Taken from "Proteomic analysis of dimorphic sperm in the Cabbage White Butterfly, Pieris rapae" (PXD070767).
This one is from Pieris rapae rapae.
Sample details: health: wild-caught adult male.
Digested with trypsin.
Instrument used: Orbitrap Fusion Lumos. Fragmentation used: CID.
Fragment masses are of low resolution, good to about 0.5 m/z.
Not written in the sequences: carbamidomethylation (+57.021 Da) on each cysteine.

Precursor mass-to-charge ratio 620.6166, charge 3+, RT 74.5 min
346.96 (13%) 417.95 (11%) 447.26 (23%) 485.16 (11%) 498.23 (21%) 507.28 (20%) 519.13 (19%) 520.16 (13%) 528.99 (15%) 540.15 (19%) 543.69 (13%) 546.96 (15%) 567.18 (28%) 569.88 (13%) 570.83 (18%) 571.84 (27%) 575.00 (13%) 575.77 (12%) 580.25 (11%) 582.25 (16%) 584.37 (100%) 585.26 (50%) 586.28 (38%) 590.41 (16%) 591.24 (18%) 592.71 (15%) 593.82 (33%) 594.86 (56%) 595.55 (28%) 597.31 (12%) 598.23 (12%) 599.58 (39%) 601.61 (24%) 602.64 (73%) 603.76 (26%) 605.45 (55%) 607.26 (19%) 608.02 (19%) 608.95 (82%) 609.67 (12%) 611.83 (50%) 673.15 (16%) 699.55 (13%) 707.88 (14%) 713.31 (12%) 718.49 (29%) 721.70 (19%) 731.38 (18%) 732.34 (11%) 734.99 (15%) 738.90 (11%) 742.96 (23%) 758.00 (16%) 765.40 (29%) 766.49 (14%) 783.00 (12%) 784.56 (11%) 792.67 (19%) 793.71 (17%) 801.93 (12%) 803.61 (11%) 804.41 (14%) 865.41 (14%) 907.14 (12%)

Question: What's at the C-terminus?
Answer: Arginine [R].

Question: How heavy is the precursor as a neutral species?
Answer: 1858.828 Da. Working: subtract the proton mass 1.00728 from the m/z, then multiply by 3.

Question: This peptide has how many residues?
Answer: It contains 17 residues.

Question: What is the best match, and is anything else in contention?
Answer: WAPYSSTVFAACTADGR
Probability correct: 95%
Also possible: nothing close

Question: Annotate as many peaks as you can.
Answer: 519.13: y5 | 591.24: b11 2+ | 605.45: b5 | 801.93: y15 2+

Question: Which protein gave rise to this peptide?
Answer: Dynein intermediate chain 2, ciliary (PIBRA_LOCUS7186, A0A9P0TNI3, Pieris brassicae), residues 78 to 94; number of other genes with the same peptide: 1.